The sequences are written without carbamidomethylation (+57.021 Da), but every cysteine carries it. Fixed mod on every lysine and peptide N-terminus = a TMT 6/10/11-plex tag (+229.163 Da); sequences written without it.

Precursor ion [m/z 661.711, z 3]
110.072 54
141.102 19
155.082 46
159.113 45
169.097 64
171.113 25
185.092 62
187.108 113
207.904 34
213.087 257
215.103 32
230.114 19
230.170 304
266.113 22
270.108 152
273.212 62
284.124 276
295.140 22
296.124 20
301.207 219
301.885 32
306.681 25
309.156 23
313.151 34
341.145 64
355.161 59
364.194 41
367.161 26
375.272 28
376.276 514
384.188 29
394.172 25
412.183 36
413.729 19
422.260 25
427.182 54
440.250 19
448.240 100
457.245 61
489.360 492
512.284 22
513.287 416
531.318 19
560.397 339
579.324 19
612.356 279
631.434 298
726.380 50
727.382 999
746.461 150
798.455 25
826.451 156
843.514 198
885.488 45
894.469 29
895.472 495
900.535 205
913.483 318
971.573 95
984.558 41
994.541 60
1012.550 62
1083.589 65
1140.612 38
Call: APDVDVSVAGPDAALK (prob. 0.99)
Formula: C82[13C]8H149N19[15N]2O28
Monoisotopic mass: 1982.1090 Da
Matched intensity: 90%
Cleavages seen: 14 of 15
Source protein: AHNAK nucleoprotein (Ahnak, E9Q616)
Position in protein: 4837-4852
Neutral mass: 1982.111 Da
Fragment ions: 376.28 y(1); 489.36 y(2); 560.40 y(3); 631.43 y(4); 746.46 y(5); 843.51 y(6); 422.26 y(6)²⁺; 900.54 y(7); 971.57 y(8); 301.21 b(1); 513.29 b(3); 612.36 b(4); 727.38 b(5); 826.45 b(6); 913.48 b(7); 1012.55 b(8); 1083.59 b(9); 1140.61 b(10); 895.47 b(7)-H2O; 994.54 b(8)-H2O; 273.21 a(1); 798.46 a(6); 885.49 a(7); 984.56 a(8); 155.08 int GP; 159.11 int VS-CO; 169.10 int VS-H2O; 171.11 int VA; 185.09 int PD-CO; 187.11 int VS; 213.09 int PD; 215.10 int DV; 270.11 int GPD; 284.12 int PDA; 341.15 int AGPD; 355.16 int PDAA; 427.18 int PDVD; 230.17 cleaved tag

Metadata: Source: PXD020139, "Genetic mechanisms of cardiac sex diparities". The sample was obtained from Mus musculus. Recorded for this sample: material: heart; mixed conditions: sexes and strains or genotypes in one TMT set; fraction: 3. The proteins were cleaved with trypsin. Spectra were acquired by HCD fragmentation; the instrument was Q Exactive HF.